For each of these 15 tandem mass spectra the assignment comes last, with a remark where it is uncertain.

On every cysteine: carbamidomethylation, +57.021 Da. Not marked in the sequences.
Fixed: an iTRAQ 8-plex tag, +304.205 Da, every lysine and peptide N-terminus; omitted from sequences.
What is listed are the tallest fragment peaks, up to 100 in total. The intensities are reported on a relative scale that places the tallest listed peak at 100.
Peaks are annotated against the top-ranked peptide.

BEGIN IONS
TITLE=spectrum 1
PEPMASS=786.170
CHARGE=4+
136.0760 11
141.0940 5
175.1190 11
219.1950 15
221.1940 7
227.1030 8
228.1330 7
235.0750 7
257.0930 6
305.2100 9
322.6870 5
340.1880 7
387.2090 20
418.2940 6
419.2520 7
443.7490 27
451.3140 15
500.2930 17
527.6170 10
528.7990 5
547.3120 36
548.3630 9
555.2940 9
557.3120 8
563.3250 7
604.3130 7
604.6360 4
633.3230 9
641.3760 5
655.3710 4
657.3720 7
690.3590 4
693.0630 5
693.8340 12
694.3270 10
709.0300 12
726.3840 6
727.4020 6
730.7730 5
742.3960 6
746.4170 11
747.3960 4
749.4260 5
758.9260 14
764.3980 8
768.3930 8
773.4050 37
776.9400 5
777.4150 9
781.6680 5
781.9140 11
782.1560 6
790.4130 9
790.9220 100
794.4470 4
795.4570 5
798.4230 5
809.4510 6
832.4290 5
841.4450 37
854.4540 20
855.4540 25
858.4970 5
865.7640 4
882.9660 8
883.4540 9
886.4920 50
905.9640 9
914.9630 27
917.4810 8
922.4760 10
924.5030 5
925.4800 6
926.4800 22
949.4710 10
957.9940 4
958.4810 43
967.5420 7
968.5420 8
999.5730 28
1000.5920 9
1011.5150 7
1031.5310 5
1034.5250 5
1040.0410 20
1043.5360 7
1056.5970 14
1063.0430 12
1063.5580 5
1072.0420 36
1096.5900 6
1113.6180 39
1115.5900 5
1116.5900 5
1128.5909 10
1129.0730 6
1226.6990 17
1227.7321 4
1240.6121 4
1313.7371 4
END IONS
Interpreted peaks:
y1 +R: 175.1190
y9++: 742.3960
y10++ +P: 790.9220
y10+++: 527.6170
y11++ +T: 841.4450
y12++ +M(+15.99): 914.9630
y13++ +S: 958.4810
y15++ +GL: 1043.5360
y16++ +G: 1072.0420
y17++ +I: 1128.5909
y18+++ +L: 790.4130
b1 +N: 419.2520
b2 +Q: 547.3120
b4 +PE: 773.4050
b5 +L: 886.4920
b6 +I: 999.5730
b7 +G: 1056.5970
b8 +G: 1113.6180
b9 +L: 1226.6990
b10 +S: 1313.7371
y8-NH3++: 690.3590
y10-CH4SO++: 758.9260
y11-CH4SO++: 809.4510
y12-CH4SO++: 882.9660
y12-H2O++: 905.9640
y13-CH4SO++: 926.4800
y13-H2O++: 949.4710
y15-H2O++: 1034.5250
y16-CH4SO++: 1040.0410
y16-H2O++: 1063.0430
b8-NH3: 1096.5900
a5: 858.4970
precursor-H2O++++: 781.6680
precursor-NH3++++: 781.9140
internal PE: 227.1030
internal IGG: 228.1330
internal SM(+15.99): 235.0750
internal PEL: 340.1880
intact tag: 305.2100
Match: NQPELIGGLSM(+15.99)TPSDLM(+15.99)DLWKR
ID confidence: 0.99
Elemental formula: C123[13C]14H225N35[15N]2O42S2
Bond coverage: 13 of 21
Residues whose order the peaks leave open: P3-E4, S14-K21

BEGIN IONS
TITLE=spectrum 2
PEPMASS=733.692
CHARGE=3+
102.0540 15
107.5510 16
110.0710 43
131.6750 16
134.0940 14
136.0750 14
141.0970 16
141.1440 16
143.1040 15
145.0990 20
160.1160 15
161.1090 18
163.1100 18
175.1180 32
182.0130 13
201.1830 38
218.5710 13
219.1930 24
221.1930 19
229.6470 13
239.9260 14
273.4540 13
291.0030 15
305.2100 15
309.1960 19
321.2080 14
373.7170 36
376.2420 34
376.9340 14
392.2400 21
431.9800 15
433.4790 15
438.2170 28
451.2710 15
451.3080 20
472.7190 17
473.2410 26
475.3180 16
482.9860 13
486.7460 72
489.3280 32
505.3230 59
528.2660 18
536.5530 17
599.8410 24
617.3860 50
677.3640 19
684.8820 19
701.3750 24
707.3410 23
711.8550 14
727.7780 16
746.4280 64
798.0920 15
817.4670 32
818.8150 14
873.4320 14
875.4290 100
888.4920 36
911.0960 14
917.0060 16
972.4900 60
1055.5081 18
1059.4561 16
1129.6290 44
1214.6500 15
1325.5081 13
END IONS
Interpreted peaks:
y1 +R: 175.1180
y5: 473.2410
y7 +FS: 707.3410
y9 +PA: 875.4290
y9++: 438.2170
y10 +P: 972.4900
y10++: 486.7460
b1 +A: 376.2420
b2 +I: 489.3280
b3 +Q: 617.3860
b4 +E: 746.4280
b5 +A: 817.4670
b6 +A: 888.4920
y11-H3PO4: 1055.5081
y11-H3PO4++: 528.2660
Imm-E: 102.0540
intact tag: 305.2100
Match: AIQEAASAT(+79.97)PPAFSPGGSR
ID confidence: 0.70
Close rivals: AIQEAAS(+79.97)ATPPAFSPGGSR (0.30)
The peaks do not settle the modification site.

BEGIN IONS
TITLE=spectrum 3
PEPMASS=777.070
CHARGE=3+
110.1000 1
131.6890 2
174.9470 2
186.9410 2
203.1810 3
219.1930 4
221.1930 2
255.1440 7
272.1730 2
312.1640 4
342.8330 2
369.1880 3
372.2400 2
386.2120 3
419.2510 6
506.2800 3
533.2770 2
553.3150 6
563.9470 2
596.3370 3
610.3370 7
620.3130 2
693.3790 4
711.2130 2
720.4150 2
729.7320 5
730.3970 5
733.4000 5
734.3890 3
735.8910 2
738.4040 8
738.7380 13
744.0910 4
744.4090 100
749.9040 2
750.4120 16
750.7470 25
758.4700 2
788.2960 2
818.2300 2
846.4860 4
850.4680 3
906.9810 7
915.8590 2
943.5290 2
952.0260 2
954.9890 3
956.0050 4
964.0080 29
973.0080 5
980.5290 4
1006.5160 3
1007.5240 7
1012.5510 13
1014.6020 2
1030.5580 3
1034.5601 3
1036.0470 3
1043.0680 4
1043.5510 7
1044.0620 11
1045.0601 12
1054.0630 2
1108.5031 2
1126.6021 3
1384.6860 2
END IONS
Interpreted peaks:
y2 +PR: 272.1730
y4 +GG: 386.2120
y5 +F: 533.2770
y6 +S: 620.3130
y7 +I: 733.4000
y8 +I: 846.4860
b1 +N: 419.2510
b2 +S: 506.2800
b4 +LT: 720.4150
b7++ +TQR: 553.3150
b8++ +N: 610.3370
y2-NH3: 255.1440
y3-NH3: 312.1640
y4-NH3: 369.1880
y10-H3PO4: 1012.5510
y11-H3PO4: 1126.6021
y17-H3PO4++: 906.9810
b10-H3PO4++: 693.3790
b11-H3PO4++: 749.9040
b15-H3PO4++: 952.0260
b16-H3PO4++: 980.5290
precursor-H3PO4+++: 744.4090
Match: NSLTTQRNPS(+79.97)IISFGGPR
ID confidence: 0.99
Elemental formula: C90[13C]7H162N30[15N]O33P
Bond coverage: 11 of 17
Residues whose order the peaks leave open: L3-T4, T5-R7, P9-S10, P17-R18

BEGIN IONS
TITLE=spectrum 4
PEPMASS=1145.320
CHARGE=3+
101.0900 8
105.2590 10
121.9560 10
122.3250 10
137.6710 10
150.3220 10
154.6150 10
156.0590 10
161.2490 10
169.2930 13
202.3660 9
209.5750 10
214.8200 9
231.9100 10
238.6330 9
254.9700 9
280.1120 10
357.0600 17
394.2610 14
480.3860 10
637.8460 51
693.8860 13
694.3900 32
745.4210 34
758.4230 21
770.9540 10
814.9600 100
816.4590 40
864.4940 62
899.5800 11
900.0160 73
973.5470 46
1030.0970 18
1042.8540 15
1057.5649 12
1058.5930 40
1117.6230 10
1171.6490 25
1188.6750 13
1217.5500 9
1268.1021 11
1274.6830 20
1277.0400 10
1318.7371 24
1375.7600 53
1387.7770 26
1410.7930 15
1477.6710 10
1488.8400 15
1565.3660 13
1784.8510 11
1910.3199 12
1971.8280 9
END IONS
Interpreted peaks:
y3 +FM(+15.99)K: 745.4210
y4 +A: 816.4590
y6 +EL: 1058.5930
y8 +FL: 1318.7371
y9 +G: 1375.7600
y10 +I: 1488.8400
b10: 1274.6830
b11 +L: 1387.7770
Match: ALDTINDAGVLQIVAFIGFLELAFM(+15.99)K
ID confidence: 0.90
Elemental formula: C146[13C]14H257N35[15N]2O43S
Bond coverage: 8 of 25
Residues whose order the peaks leave open: A1-V10, Q12-F16, F19-L20, E21-L22, F24-K26

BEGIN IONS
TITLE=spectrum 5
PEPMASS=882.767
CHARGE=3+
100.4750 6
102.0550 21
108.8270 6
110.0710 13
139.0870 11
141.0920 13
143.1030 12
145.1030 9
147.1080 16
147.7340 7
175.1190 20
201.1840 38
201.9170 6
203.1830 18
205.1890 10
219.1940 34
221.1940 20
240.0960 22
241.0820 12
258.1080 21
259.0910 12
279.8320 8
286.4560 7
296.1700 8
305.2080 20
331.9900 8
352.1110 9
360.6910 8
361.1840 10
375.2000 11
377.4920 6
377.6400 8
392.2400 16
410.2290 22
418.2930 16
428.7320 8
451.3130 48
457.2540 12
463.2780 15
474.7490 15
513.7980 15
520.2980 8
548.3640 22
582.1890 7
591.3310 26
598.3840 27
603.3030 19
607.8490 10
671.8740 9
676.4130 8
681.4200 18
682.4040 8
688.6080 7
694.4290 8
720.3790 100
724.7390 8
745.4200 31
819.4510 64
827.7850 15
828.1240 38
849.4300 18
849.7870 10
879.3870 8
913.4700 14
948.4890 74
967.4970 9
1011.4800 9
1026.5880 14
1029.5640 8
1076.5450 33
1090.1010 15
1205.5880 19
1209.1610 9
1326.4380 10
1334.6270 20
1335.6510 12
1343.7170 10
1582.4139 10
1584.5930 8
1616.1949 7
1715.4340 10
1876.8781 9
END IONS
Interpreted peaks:
y1 +K: 451.3130
y2 +F: 598.3840
y3 +M(+15.99): 745.4200
y5 +S(+79.97)V: 1011.4800
b1 +S: 392.2400
b2 +A: 463.2780
b3 +G: 520.2980
b4 +A: 591.3310
b5 +E: 720.3790
b6 +V: 819.4510
b7 +E: 948.4890
b8 +Q: 1076.5450
b9 +E: 1205.5880
b10 +E: 1334.6270
y3-CH4SO: 681.4200
y5-H3PO4++: 457.2540
y6-H3PO4: 1026.5880
y6-H3PO4++: 513.7980
y9-H3PO4: 1343.7170
internal EQ-H2O: 240.0960
internal EE-H2O: 241.0820
internal EQ: 258.1080
internal EE: 259.0910
Imm-E: 102.0550
intact tag: 305.2080
Match: SAGAEVEQEESTLS(+79.97)VM(+15.99)FK
ID confidence: 0.99
Elemental formula: C96[13C]14H181N26[15N]2O42PS
Bond coverage: 14 of 17
Residues whose order the peaks leave open: S11-L13, S14-V15

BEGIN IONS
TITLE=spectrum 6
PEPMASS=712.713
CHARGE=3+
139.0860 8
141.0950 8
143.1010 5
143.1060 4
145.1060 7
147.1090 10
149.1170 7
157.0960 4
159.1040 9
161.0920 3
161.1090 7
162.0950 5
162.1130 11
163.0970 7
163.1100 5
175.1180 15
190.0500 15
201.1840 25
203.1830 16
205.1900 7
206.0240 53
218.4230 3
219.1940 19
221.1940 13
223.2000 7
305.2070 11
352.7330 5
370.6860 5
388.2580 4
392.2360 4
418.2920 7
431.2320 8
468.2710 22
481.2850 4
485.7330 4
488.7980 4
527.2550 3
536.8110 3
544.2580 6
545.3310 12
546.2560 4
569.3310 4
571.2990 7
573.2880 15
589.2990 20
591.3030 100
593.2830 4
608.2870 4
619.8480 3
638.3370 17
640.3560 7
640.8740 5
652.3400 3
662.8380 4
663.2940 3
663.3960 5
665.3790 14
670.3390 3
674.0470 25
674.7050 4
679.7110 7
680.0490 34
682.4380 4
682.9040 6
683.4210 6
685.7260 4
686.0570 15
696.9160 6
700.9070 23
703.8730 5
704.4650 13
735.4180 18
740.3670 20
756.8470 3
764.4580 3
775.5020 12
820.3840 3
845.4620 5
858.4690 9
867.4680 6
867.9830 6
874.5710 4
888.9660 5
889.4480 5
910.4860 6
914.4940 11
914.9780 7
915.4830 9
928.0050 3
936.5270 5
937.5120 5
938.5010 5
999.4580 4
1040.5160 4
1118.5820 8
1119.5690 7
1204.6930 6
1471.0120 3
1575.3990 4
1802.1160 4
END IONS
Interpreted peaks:
y1 +R: 175.1180
y3 +PK: 704.4650
y3++: 352.7330
y4 +A: 775.5020
y4++: 388.2580
y5 +V: 874.5710
y7++ +NT: 545.3310
y8 +D: 1204.6930
y10++ +PV: 700.9070
b1 +Y: 468.2710
b2 +T: 569.3310
y7-NH3++: 536.8110
y11-H3PO4++: 735.4180
b3-H3PO4: 638.3370
precursor-H3PO4+++: 680.0490
Match: YTS(+79.97)PVDNTVAPKR
ID confidence: 0.98
Elemental formula: C77[13C]14H151N24[15N]2O30P
Bond coverage: 9 of 12
Residues whose order the peaks leave open: P4-V5, N7-T8, P11-K12

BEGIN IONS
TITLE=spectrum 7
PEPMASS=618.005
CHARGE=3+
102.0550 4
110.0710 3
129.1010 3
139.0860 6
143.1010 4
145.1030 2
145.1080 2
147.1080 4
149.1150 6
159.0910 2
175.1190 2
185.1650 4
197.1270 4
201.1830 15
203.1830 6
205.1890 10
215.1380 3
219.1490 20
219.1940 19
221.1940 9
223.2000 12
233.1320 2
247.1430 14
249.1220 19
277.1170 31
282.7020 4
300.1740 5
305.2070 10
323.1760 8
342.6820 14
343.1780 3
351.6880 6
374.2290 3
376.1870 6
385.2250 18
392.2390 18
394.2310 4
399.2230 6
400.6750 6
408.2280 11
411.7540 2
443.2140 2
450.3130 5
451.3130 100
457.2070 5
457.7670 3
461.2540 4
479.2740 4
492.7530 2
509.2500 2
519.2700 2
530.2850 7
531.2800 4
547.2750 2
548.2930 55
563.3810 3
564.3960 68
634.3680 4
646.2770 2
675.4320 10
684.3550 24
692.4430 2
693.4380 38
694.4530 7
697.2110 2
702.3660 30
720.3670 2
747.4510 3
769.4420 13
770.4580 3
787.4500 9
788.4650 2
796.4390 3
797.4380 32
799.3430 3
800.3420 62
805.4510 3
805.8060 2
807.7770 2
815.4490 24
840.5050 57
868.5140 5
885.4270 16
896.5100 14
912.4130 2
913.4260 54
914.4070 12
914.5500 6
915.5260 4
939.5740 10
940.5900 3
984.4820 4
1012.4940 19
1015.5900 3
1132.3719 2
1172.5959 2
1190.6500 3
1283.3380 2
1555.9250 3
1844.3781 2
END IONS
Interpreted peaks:
y1 +K: 451.3130
y2 +I: 564.3960
y2++: 282.7020
y3 +E: 693.4380
y4 +F: 840.5050
y5 +V: 939.5740
b1 +S: 392.2390
b2 +S: 479.2740
b5 +S(+79.97)PG: 800.3420
b6 +L: 913.4260
b7 +V: 1012.4940
y3-H2O: 675.4320
y4-H2O++: 411.7540
b3-H3PO4: 548.2930
b5-H3PO4: 702.3660
b6-H3PO4: 815.4490
a6: 885.4270
internal VF-CO: 219.1490
internal VF: 247.1430
internal FE-CO: 249.1220
internal FE: 277.1170
Imm-E: 102.0550
intact tag: 305.2070
Match: SSS(+79.97)PGLVFEIK
ID confidence: 0.98
Elemental formula: C67[13C]14H135N18[15N]2O26P
Bond coverage: 8 of 10
Residues whose order the peaks leave open: S3-G5

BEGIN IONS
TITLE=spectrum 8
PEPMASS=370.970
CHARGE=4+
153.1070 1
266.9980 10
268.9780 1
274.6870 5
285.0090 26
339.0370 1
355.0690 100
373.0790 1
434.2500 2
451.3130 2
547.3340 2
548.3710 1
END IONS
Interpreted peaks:
y1 +K: 451.3130
y2 +P: 548.3710
y2++: 274.6870
b1 +E: 434.2500
b2 +L: 547.3340
Match: ELVESAPK
ID confidence: 0.90
Elemental formula: C52[13C]14H113N15[15N]2O20
Bond coverage: 4 of 7
Residues whose order the peaks leave open: V3-A6

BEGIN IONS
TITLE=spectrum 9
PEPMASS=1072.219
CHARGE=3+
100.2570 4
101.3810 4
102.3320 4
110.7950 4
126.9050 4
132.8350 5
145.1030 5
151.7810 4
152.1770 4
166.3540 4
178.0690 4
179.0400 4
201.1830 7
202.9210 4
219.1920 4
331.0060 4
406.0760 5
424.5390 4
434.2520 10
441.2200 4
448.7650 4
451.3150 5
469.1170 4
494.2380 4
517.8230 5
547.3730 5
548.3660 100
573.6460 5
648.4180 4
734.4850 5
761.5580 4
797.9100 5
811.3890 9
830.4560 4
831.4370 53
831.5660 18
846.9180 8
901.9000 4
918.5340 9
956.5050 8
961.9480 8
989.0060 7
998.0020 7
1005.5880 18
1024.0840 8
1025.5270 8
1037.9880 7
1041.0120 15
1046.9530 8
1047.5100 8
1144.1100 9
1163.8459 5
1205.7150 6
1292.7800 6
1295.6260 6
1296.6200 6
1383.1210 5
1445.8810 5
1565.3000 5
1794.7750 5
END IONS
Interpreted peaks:
y1 +K: 451.3150
y2 +P: 548.3660
y4 +SV: 734.4850
y7 +SSP: 1005.5880
y9 +TV: 1205.7150
b1 +E: 434.2520
b9: 1295.6260
b13++: 811.3890
b14++ +A: 846.9180
b16++ +TE: 961.9480
b17-H3PO4++: 956.5050
b9 isotope: 1296.6200
Match: EARTS(+79.97)PPTAPTGAATESTVSSPSVPK
ID confidence: 0.80
Close rivals: EART(+79.97)SPPTAPTGAATESTVSSPSVPK (0.05); EARTSPPT(+79.97)APTGAATESTVSSPSVPK (0.05)
The peaks do not settle the modification site.

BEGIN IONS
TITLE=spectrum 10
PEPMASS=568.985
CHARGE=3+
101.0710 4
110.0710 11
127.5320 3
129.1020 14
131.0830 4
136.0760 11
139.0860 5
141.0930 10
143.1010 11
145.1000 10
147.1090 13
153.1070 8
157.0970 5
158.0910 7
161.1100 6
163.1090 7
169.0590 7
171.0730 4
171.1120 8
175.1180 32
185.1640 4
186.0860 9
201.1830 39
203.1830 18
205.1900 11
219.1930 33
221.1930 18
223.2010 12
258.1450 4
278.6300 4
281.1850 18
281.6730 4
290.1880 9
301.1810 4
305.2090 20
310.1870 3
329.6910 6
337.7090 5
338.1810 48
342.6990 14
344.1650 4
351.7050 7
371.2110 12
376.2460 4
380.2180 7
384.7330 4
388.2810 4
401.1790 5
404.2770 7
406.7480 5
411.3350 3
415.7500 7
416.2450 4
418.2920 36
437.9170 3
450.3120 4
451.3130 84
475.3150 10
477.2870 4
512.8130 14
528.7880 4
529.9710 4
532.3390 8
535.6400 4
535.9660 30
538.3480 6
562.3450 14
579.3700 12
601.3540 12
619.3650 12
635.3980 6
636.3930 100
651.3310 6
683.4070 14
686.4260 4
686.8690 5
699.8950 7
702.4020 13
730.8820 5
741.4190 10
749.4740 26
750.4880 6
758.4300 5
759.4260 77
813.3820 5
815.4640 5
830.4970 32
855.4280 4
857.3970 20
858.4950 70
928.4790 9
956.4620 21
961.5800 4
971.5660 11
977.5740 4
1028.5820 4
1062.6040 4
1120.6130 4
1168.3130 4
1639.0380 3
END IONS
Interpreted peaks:
y1 +K: 451.3130
y2 +Q: 579.3700
y2++: 290.1880
y3 +G: 636.3930
y4 +L: 749.4740
b1 +L: 418.2920
b2 +G: 475.3150
b3 +G: 532.3390
b6 +S(+79.97)TG: 857.3970
b7 +V: 956.4620
y2-NH3: 562.3450
y2-NH3++: 281.6730
y3-NH3: 619.3650
y3-NH3++: 310.1870
b4-H3PO4: 601.3540
b5-H3PO4: 702.4020
b6-H3PO4: 759.4260
b7-H3PO4: 858.4950
b8-H3PO4: 971.5660
b9-H3PO4: 1028.5820
internal GV-CO: 129.1020
internal GV: 157.0970
internal GQ-CO: 158.0910
internal LG: 171.1120
internal GQ: 186.0860
Imm-Q: 101.0710
intact tag: 305.2090
Match: LGGS(+79.97)TGVLGQK
ID confidence: 0.85
Close rivals: LGGST(+79.97)GVLGQK (0.15)
The peaks do not settle the modification site.
Elemental formula: C57[13C]14H126N19[15N]2O24P
Bond coverage: 8 of 10
Residues whose order the peaks leave open: S4-G6

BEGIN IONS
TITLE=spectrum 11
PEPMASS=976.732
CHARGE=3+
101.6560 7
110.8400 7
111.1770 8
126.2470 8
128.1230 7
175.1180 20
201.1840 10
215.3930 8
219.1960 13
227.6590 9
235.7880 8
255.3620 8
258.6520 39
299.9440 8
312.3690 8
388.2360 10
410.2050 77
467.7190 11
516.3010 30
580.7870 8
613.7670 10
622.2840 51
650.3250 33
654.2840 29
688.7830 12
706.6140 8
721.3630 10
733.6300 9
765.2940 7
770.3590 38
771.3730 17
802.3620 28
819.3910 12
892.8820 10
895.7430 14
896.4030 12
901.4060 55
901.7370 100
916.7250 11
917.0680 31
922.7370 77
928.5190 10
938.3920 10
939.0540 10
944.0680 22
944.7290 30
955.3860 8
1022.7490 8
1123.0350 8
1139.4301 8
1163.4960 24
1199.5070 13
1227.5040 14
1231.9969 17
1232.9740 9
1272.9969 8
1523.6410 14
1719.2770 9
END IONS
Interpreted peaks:
y1 +R: 175.1180
y4 +ANR: 516.3010
y4++: 258.6520
y7 +STD: 819.3910
y7++: 410.2050
y8++ +D: 467.7190
y11++ +PM(+15.99)E: 654.2840
b3 +TED: 650.3250
b4 +A: 721.3630
b8: 1227.5040
y11-CH4SO++: 622.2840
y12-H3PO4++: 688.7830
y15-H3PO4++: 802.3620
b8-CH4SO: 1163.4960
b12-H3PO4: 1523.6410
precursor-H3PO4+++: 944.0680
Match: TEDAM(+15.99)DEDGGLS(+79.97)PM(+15.99)EDSTDANRR
ID confidence: 0.90
Elemental formula: C103[13C]7H179N33[15N]O53PS2
Bond coverage: 8 of 22
Residues whose order the peaks leave open: T1-D3, M5-D8, G9-S12, P13-E15, S17-D19, A20-R22

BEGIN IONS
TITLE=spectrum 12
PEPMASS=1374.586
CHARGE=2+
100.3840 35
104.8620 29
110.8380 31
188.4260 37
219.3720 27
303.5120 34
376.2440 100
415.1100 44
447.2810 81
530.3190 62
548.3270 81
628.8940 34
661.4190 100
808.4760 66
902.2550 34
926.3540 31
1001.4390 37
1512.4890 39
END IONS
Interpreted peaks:
b1 +A: 376.2440
b2 +A: 447.2810
b3 +T: 548.3270
b5 +LF: 808.4760
b3-H2O: 530.3190
Match: AATLFPSLYDANIYEDDS(+79.97)DDE
ID confidence: 0.55
Close rivals: AATLFPS(+79.97)LYDANIYEDDSDDE (0.20); AATLFPSLY(+79.97)DANIYEDDSDDE (0.10); something else (0.15)
The peaks do not settle the modification site.

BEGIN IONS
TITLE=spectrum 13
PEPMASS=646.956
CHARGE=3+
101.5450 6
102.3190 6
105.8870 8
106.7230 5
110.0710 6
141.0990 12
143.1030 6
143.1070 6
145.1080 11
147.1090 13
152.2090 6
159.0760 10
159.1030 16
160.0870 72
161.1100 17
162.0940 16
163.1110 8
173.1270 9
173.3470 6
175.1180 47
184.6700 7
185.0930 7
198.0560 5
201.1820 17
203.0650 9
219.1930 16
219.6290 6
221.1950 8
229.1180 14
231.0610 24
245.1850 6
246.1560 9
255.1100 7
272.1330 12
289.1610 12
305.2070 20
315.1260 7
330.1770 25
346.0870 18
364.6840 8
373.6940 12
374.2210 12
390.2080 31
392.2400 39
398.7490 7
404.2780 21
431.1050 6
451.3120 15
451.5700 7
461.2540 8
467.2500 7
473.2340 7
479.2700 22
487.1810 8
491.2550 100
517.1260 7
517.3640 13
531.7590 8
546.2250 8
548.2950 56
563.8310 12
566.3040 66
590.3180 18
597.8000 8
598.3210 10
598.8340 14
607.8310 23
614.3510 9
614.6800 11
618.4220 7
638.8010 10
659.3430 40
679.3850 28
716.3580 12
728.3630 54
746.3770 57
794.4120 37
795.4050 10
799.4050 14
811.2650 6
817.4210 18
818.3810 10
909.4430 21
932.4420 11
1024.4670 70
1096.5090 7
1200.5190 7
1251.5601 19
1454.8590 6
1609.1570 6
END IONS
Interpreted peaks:
y1 +R: 175.1180
y2 +N: 289.1610
y3 +T: 390.2080
y4 +T: 491.2550
y5 +V: 590.3180
b1 +S: 392.2400
b2 +S: 479.2700
b3 +S: 566.3040
b4 +L: 679.3850
b5 +D: 794.4120
b6 +D: 909.4430
b7 +D: 1024.4670
y2-NH3: 272.1330
y4-H2O: 473.2340
y6-H3PO4: 659.3430
y6-H3PO4++: 330.1770
y7-H3PO4: 746.3770
y7-H3PO4++: 373.6940
y8-H3PO4: 817.4210
y9-H3PO4: 932.4420
b2-H2O: 461.2540
b3-H2O: 548.2950
b10-H3PO4: 1251.5601
internal AS: 159.0760
internal DD-CO: 203.0650
internal LD: 229.1180
internal DD: 231.0610
internal DDD: 346.0870
Match: SSSLDDDASS(+79.97)VTTNR
ID confidence: 0.98
Elemental formula: C66[13C]7H124N22[15N]O36P
Bond coverage: 12 of 14
Residues whose order the peaks leave open: A8-S10

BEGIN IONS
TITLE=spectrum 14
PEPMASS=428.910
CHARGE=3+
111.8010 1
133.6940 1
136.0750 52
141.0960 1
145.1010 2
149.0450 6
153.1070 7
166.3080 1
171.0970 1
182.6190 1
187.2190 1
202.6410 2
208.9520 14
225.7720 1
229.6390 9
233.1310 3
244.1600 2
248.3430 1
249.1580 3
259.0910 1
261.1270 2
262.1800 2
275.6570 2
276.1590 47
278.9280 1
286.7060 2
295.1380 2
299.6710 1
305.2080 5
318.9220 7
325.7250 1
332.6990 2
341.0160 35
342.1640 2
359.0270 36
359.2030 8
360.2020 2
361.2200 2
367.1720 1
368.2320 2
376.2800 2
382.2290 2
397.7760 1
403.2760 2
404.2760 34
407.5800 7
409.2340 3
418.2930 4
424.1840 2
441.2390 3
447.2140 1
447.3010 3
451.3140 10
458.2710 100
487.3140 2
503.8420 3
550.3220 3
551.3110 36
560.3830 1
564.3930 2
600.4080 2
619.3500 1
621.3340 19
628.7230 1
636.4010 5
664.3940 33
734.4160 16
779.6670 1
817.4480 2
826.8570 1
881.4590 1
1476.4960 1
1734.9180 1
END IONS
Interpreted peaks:
y3 +SRV: 361.2200
y4 +P: 458.2710
y4++: 229.6390
y5 +Y: 621.3340
y6 +L: 734.4160
y7 +M(+15.99): 881.4590
y7++: 441.2390
b1 +V: 404.2760
b2 +M(+15.99): 551.3110
b3 +L: 664.3940
y6-NH3++: 359.2030
y7-CH4SO++: 409.2340
b2-CH4SO: 487.3140
a1: 376.2800
a3: 636.4010
precursor-CH4SO+++: 407.5800
internal M(+15.99)L-CO: 233.1310
internal M(+15.99)L: 261.1270
Imm-Y: 136.0750
Match: VM(+15.99)LYPSRV
ID confidence: 0.95
Elemental formula: C51[13C]7H97N14[15N]O15S
Bond coverage: 5 of 7
Residues whose order the peaks leave open: S6-V8

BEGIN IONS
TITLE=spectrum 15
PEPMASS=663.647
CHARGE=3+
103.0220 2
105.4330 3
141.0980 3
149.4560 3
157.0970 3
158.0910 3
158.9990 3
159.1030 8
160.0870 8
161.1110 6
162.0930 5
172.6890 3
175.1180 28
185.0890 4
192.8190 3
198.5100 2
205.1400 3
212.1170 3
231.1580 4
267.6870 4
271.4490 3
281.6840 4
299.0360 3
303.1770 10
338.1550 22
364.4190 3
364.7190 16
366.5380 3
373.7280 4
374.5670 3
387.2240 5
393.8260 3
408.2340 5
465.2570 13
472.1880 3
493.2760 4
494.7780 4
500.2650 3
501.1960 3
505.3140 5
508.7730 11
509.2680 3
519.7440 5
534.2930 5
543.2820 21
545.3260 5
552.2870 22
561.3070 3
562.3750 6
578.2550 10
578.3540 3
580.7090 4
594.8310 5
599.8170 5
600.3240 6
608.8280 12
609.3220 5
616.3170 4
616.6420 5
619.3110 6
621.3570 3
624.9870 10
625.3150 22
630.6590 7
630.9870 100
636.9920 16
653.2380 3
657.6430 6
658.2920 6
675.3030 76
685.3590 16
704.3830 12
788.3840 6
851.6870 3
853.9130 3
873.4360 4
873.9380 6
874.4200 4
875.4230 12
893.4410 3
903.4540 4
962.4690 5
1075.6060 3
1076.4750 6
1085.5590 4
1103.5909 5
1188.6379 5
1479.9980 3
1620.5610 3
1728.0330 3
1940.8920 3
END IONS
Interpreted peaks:
y1 +R: 175.1180
y5: 578.2550
y6 +P: 675.3030
y6++: 338.1550
y7 +L: 788.3840
y8 +S: 875.4230
y9 +S: 962.4690
b1++ +R: 231.1580
b2++ +T: 281.6840
y1-NH3: 158.0910
b2-NH3: 545.3260
b4-H3PO4++: 364.7190
b5-H3PO4++: 408.2340
b6-H3PO4++: 465.2570
b7-H3PO4++: 508.7730
b8-H3PO4: 1103.5909
b8-H3PO4++: 552.2870
b9-H3PO4++: 608.8280
precursor-H3PO4+++: 630.9870
precursor-H2O+++: 657.6430
Match: RTPS(+79.97)SNSSLPSNSDR
ID confidence: 0.60
Close rivals: RTPSS(+79.97)NSSLPSNSDR (0.35)
The peaks do not settle the modification site.

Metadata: The sample derives from Phaeodactylum tricornutum. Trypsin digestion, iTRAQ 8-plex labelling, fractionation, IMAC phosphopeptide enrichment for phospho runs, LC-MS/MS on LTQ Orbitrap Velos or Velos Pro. Proteins were digested with trypsin. Instrument = LTQ Orbitrap Velos.